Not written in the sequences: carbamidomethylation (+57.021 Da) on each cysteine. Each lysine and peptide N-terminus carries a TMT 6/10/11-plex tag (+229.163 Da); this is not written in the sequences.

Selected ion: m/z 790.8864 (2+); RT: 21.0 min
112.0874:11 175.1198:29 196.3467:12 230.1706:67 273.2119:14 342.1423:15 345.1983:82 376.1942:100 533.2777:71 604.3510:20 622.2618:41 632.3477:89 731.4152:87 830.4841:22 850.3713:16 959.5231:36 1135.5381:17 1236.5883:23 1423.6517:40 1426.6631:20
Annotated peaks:
  376.1942 y3
  632.3477 b4
  731.4152 b5
  345.1983 b1
  533.2777 b3
  230.1706 whole tag
  622.2618 y5
  959.5231 b7
  175.1198 y1
  1236.5883 y11
  830.4841 b6
  604.3510 a4
  1135.5381 y10
  850.3713 y7
  112.0874 Imm-R-NH3
What it could be: {"DTSVVVEMDNSR": "high, 99%"}
Theoretical neutral mass: 1579.7715 Da | Mass error: -8.4 ppm | Bonds covered: 9 of 11 | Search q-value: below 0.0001 | Observed mass: 1579.758 Da | Order not shown by the fragments: M8-D9, N10-S11

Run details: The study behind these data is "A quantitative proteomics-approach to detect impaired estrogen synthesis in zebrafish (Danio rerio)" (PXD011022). The sample comes from Danio rerio. Experimental condition: material: testis; time: 21 days exposure. Protease used: trypsin. Measured on Q Exactive.